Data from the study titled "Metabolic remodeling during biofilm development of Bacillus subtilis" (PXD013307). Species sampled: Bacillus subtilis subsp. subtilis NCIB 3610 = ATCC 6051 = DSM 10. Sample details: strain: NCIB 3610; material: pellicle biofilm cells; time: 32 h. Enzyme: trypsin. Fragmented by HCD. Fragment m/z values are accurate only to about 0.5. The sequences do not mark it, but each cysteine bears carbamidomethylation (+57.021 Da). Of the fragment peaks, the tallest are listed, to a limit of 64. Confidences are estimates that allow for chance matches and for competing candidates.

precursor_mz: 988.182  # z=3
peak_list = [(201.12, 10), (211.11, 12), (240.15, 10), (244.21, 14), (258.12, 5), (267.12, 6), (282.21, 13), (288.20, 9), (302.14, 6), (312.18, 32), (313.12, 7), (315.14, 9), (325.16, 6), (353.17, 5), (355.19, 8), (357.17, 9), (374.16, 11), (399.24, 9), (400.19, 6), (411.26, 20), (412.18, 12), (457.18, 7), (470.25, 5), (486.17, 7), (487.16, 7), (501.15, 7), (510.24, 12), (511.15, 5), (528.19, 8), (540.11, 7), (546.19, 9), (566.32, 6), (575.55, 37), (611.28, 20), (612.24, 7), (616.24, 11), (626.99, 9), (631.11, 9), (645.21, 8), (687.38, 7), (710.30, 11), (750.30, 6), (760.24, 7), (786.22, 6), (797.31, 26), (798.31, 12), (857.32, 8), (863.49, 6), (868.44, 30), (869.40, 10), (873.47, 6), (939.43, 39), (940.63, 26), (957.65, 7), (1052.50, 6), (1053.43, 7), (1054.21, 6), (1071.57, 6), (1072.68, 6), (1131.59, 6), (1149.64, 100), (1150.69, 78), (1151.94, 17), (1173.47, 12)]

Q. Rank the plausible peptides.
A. VVISGGGDTAVDWANELEPIAASVTVVHR
Confidence: confident

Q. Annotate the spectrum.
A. 312.18 = b3 or y2, 399.24 = b4, 411.26 = y3, 470.25 = y9²⁺, 510.24 = y4, 511.15 = y4 iso1, 575.55 = y11²⁺, 611.28 = y5, 612.24 = y5 iso1, 710.30 = y6, 797.31 = y7, 798.31 = y7 iso1, 857.32 = b10, 868.44 = y8, 869.40 = y8 iso1, 939.43 = y9, 1052.50 = y10, 1071.57 = b12, 1131.59 = y11-H2O, 1149.64 = y11, 1150.69 = y11 iso1

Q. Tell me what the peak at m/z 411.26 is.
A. m/z 411.26 is labelled y3, which refers to the last 3 residues (VHR), charge 1+.

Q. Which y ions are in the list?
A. y3, y4, y5, y6, y7, y8, y9, y10 and y11.

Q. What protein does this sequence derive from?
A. Ferredoxin--NADP reductase 1 (ycgT, O31475), residues 158 to 186.